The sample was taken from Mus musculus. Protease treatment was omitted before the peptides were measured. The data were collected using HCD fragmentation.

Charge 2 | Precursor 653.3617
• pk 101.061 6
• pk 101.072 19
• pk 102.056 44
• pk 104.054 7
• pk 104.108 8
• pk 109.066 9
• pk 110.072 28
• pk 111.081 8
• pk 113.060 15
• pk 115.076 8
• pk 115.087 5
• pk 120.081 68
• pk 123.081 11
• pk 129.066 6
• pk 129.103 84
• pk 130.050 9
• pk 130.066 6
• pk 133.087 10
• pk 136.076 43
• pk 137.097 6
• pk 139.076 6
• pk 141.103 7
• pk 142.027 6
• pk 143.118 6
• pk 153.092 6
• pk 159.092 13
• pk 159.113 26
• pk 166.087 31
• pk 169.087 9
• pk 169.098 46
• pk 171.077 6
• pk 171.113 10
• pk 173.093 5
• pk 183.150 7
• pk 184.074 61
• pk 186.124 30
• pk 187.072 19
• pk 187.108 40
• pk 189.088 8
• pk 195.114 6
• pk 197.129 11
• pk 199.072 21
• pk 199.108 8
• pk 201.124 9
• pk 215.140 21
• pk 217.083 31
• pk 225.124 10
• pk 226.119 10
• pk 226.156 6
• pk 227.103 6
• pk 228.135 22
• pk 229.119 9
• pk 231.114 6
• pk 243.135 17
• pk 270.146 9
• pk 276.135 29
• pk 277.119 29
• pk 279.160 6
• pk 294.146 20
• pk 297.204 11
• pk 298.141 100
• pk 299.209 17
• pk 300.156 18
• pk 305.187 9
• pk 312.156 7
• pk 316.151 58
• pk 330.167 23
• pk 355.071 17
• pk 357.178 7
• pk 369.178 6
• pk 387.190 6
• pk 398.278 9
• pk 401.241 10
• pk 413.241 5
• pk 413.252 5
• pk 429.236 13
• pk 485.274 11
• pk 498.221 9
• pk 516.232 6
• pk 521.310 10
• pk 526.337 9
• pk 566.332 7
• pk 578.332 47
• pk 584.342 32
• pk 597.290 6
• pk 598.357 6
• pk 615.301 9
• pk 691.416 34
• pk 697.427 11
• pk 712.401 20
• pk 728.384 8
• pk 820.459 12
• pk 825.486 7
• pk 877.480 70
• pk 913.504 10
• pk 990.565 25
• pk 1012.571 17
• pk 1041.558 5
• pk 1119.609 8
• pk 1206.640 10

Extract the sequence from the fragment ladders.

Precursor record: m/z 653.3617 | charge 2+ | neutral mass 1304.709 Da.

Reading the y ions from the C-terminus, with water plus a proton (19.018) as the start:
y1 166.087: +147.069 = F
y2 294.146: +128.059 = Q
y4 521.310: +227.164 = a gap that may be K + V (this step gives no order)
y5 578.332: +57.022 = G
y6 691.416: +113.084 = L/I
y7 820.459: +129.043 = E
y8 877.480: +57.021 = G
y9 990.565: +113.085 = L/I
y10 1119.609: +129.044 = E
y11 1206.640: +87.031 = S
Last y ion to whole peptide (MH+): 99.08 = V

b ladder as read from the N-terminus, with a proton (1.007) as the base:
b2 187.108: +186.101 = a gap that may be S + V (this step gives no order)
b3 316.151: +129.043 = E
b4 429.236: +113.085 = L/I
b 615.301: +186.065 = a gap that may be W, or A + D, or E + G (this step gives no order)
b 728.384: +113.083 = L/I
b 913.504: +185.120 = a gap that may be G + K (this step gives no order)
b 1012.571: +99.067 = V
Last b -> MH+ - H2O (whole peptide): 275.13 = a gap that may be F + Q, or K + M(+15.99) (this step gives no order)

Given the precursor mass, the b ion at 913.504 and the y ion at 521.310 break bonds that are 128.09 apart: K

The spectrum matches VSELGELGKVQF, whose calculated mass is 1304.698 Da. Caveat: nothing in these steps tells L from I.

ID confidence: 99%
Peak identities: 101.072 -> imm Q, 102.056 -> imm E, 120.081 -> imm F, 143.118 -> internal-LG-CO, 159.113 -> a2, 166.087 -> y1, 169.098 -> b2-H2O, 171.113 -> internal-LG, 186.124 -> internal-GK, 187.072 -> internal-GE, 187.108 -> b2, 189.088 -> internal-SE-CO, 199.072 -> internal-SE-H2O, 215.140 -> internal-EL-CO, 217.083 -> internal-SE, 225.124 -> internal-EL-H2O, 228.135 -> internal-VQ, 243.135 -> internal-EL, 276.135 -> y2-H2O, 277.119 -> y2-NH3, 294.146 -> y2, 298.141 -> b3-H2O, 299.209 -> internal-LGK, 300.156 -> internal-ELG, 312.156 -> internal-SEL-H2O, 316.151 -> b3, 330.167 -> internal-SEL, 357.178 -> internal-GELG, 387.190 -> internal-SELG, 398.278 -> internal-LGKV, 401.241 -> a4, 413.241 -> internal-LGEL, 413.252 -> internal-GKVQ, 429.236 -> b4, 521.310 -> y4, 578.332 -> y5, 597.290 -> b6-H2O, 615.301 -> b6, 691.416 -> y6, 728.384 -> b7, 820.459 -> y7, 877.480 -> y8, 913.504 -> b9, 990.565 -> y9, 1012.571 -> b10, 1119.609 -> y10, 1206.640 -> y11